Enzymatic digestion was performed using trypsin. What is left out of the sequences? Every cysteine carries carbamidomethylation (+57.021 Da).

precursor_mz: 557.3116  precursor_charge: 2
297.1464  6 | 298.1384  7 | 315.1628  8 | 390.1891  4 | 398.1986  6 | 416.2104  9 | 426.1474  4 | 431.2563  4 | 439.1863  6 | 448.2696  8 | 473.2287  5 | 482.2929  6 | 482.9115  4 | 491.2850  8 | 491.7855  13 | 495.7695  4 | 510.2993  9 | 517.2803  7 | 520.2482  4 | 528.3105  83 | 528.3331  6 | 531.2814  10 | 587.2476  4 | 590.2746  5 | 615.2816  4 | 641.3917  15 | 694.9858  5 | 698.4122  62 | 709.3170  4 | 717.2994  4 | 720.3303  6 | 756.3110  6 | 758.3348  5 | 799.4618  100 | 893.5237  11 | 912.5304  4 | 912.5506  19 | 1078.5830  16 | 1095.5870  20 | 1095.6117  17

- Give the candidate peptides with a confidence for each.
  NSLTGLPIGGGK
Est. probability: 99%

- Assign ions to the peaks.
  431.2563 = y5, 528.3105 = y6, 641.3917 = y7, 698.4122 = y8, 799.4618 = y9, 912.5506 = y10, 315.1628 = b3, 416.2104 = b4, 473.2287 = b5, 491.2850 = y11-H2O++, 298.1384 = b3-NH3, 398.1986 = b4-H2O

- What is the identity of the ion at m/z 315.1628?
  The peak at m/z 315.1628 is b3: the first 3 residues (NSL), charge 1+.

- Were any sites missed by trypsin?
  No missed cleavages.

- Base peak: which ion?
  That peak, m/z 799.4618, is y9: the last 9 residues (TGLPIGGGK), charge 1+.